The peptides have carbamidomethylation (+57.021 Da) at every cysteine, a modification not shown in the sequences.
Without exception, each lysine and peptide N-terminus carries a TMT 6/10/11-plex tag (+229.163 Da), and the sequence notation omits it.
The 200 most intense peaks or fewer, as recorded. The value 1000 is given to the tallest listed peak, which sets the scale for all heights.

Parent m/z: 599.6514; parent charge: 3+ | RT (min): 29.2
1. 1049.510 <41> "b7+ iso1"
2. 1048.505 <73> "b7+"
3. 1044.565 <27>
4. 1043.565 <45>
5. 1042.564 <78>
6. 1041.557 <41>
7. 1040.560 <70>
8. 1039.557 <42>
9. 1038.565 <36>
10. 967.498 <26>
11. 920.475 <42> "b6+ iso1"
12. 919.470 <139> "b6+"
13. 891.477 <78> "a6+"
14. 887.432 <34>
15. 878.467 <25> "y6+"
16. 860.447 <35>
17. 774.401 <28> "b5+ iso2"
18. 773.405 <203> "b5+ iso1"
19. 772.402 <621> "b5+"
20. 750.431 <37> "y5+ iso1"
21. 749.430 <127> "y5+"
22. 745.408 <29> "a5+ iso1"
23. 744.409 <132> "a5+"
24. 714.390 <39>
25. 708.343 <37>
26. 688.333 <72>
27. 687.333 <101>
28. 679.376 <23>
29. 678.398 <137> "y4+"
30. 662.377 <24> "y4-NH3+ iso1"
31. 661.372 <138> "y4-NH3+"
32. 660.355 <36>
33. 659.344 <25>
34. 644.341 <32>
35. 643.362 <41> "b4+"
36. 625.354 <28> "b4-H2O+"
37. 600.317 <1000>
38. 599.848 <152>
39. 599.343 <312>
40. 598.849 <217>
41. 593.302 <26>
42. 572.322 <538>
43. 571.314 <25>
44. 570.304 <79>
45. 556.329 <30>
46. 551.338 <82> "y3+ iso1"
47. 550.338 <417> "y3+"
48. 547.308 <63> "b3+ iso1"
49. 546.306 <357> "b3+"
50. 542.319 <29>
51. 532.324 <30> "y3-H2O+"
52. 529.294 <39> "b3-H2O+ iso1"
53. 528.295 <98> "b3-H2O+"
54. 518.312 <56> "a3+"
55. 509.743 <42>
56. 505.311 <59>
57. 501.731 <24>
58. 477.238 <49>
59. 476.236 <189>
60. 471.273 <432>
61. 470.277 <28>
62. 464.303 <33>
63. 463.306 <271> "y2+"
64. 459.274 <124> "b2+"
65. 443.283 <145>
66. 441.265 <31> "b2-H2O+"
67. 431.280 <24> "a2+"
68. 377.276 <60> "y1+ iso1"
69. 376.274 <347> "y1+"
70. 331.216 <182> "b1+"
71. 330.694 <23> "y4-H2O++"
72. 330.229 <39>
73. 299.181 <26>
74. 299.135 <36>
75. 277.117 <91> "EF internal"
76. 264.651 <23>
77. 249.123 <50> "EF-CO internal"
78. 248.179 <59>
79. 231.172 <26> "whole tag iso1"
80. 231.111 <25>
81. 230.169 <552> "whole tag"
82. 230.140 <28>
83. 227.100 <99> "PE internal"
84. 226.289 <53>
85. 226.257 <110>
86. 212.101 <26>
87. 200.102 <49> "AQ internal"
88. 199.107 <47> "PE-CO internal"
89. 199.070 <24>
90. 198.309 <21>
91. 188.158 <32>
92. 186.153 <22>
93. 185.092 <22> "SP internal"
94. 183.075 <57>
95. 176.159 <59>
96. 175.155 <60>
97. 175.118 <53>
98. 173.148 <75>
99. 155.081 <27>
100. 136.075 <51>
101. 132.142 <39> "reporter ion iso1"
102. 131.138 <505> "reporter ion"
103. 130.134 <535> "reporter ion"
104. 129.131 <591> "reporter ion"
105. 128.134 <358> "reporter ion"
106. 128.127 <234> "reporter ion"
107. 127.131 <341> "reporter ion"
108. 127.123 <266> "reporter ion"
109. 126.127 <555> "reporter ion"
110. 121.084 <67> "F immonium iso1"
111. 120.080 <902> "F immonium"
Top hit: TQSPEFEAQSSK (prob. 0.99)
Molecular formula: C72[13C]8H127N17[15N]2O27
Error: -1.9 ppm
Bonds covered: 11 of 11
Protein: Zinc finger protein 768 (ZNF768, Q9H5H4)
Location: 158-169
Species: Homo sapiens
Residues the ladder does not order: none

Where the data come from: The sample was taken from Homo sapiens. Conditions of this sample: strain: SaOS-2; material: osteosarcoma cells; tmt mix: MST4 overexpression and empty vector control, three replicates each. The proteins had been digested by trypsin. For these measurements the instrument was Orbitrap Fusion and fragmentation was done by HCD.